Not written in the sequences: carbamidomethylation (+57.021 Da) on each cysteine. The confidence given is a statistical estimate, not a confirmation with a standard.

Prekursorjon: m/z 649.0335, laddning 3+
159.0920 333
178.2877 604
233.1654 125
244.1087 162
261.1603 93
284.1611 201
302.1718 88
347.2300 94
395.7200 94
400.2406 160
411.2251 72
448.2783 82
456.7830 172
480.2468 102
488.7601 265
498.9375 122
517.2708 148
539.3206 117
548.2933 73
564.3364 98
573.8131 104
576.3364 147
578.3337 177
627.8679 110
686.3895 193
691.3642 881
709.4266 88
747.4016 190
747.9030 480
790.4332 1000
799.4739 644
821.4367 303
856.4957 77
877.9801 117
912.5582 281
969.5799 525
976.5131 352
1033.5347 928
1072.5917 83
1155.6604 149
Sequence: FIKPAELLGWVDQTSLK
Estimated confidence: 99%
Other candidates: -
Mods: none
Chemical formula: C92H145N21O25
Theoretical neutral mass: 1944.0720 Da
Precursor error: +3.4 ppm
Explained intensity: 77%
Cleavages seen: 10 of 16
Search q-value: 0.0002
Source protein: Ubiquinone biosynthesis O-methyltransferase (ubiG, Q8XE29)
Position in protein: 191-207
Residues whose order the peaks leave open: F1-I2, K3-E6, S15-K17
Peaks accounted for: y3 at 347.2300, y4 at 448.2783, y5 at 576.3364, y6 at 691.3642, y7 at 790.4332, y7++ at 395.7200, y8 at 976.5131, y8++ at 488.7601, y9 at 1033.5347, y9++ at 517.2708, y10++ at 573.8131, b2 at 261.1603, b6 at 686.3895, b7 at 799.4739, b7++ at 400.2406, b8 at 912.5582, b8++ at 456.7830, b9 at 969.5799, b10 at 1155.6604, b10++ at 578.3337, b11++ at 627.8679, y8-NH3++ at 480.2468, a2 at 233.1654, int GW at 244.1087, int TSL-H2O at 284.1611, int TSL at 302.1718, int PAEL at 411.2251, immonium W at 159.0920

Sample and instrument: Sample organism: Escherichia coli. Conditions of this sample: fraction: peptide SEC fraction 9. The digestion used trypsin. Which instrument and fragmentation? Orbitrap Fusion Lumos and HCD.